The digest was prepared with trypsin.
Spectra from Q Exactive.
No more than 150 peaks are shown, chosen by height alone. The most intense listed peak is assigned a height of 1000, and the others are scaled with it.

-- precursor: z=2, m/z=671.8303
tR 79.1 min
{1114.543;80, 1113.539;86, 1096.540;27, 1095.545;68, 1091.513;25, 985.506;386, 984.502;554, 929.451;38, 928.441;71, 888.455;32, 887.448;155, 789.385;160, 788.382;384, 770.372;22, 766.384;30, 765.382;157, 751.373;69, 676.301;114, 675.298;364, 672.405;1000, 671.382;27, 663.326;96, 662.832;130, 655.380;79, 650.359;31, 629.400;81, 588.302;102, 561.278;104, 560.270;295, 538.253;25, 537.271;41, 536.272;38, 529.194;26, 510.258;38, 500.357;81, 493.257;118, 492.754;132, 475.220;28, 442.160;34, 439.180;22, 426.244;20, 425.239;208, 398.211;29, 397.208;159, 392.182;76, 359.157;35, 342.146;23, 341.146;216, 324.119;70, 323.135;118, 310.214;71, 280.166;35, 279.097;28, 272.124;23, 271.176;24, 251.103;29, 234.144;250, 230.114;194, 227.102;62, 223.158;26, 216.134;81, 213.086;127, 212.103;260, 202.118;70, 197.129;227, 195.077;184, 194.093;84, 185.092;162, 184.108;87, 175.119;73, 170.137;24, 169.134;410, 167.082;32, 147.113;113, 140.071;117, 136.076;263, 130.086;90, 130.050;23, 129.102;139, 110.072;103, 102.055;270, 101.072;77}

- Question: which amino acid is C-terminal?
  K, lysine.

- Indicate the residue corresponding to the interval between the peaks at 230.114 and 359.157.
  The interval measures 129.043 and matches glutamate (E), residue mass 129.043.

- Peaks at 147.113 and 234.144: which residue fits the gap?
  The match is serine (S): gap 87.031, residue mass 87.032.

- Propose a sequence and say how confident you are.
  QTEPVIDYYSK
Confidence in the match: secure
Could also be: none

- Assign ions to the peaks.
  y1 147.113
y2 234.144
y3 397.208
y4 560.270
y5 675.298
y6 788.382
y7 887.448
y8 984.502
y8^2+ 492.754
y9 1113.539
b2 230.114
b3 359.157
y1-H2O 129.102
y1-NH3 130.086
y2-H2O 216.134
y6-H2O 770.372
y9-H2O 1095.545
b2-H2O 212.103
b2-NH3 213.086
b3-H2O 341.146
b4-NH3 439.180
b5-H2O 537.271
b5-NH3 538.253
b7-H2O 765.382
b8-H2O 928.441
b9-H2O 1091.513
a1 101.072
a2 202.118
prec-H2O^2+ 662.832
int PV-CO 169.134
int PV 197.129
int EP 227.102
int YS 251.103
int DY 279.097
int PVI 310.214
int IDY 392.182
int PVID 425.239
int DYY 442.160
int DYYS 529.194
int PVIDY 588.302
E immonium 102.055
Y immonium 136.076
int PV-CO isotope 170.137
b3-H2O isotope 342.146
y3 isotope 398.211
int PVID isotope 426.244
y8^2+ isotope 493.257
y4 isotope 561.278
y5 isotope 676.301
b7-H2O isotope 766.384
y6 isotope 789.385
y7 isotope 888.455
b8-H2O isotope 929.451
y8 isotope 985.506
y9-H2O isotope 1096.540
y9 isotope 1114.543

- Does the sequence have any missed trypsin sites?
  No missed sites.

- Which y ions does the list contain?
  y1, y2, y3, y4, y5, y6, y7, y8 and y9.